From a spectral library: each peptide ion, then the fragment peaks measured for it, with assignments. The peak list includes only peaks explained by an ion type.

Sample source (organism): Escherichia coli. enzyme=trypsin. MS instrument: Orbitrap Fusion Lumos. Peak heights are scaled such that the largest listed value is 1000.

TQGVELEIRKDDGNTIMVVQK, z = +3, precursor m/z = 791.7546
  129.102	199 (y1-H2O)
  130.086	98 (y1-NH3)
  147.113	165 (y1)
  157.097	67 (GV internal)
  186.087	67 (QG internal)
  202.119	94 (a2)
  212.103	117 (b2-H2O)
  213.087	86 (b2-NH3)
  215.139	65 (TI internal)
  228.134	135 (VQ internal)
  230.113	1000 (b2)
  243.134	62 (EL internal)
  257.161	295 (y2-H2O)
  258.145	489 (y2-NH3)
  269.124	68 (b3-H2O)
  270.108	64 (b3-NH3)
  275.171	298 (y2)
  286.140	115 (GVE internal)
  287.135	602 (b3)
  358.208	162 (a4)
  374.239	399 (y3)
  386.203	118 (b4)
  473.308	186 (y4)
  604.348	213 (y5)
  692.860	86 (b12++)
  752.400	201 (y13++)
  808.944	154 (y14++)
  873.465	140 (y15++)
  873.966	164 (y15++ iso1)
  876.948	72 (b16-NH3++)
  930.007	164 (y16++)
  930.508	211 (y16++ iso1)
  985.523	64 (y17-H2O++)
  986.022	100 (y17-NH3++)
  989.547	133 (y9)
  994.528	366 (y17++)
  1044.066	76 (y18++)
  1044.564	110 (y18++ iso1)
  1064.062	151 (y19-NH3++)
  1072.572	865 (y19++)
Confidence in the match: 99%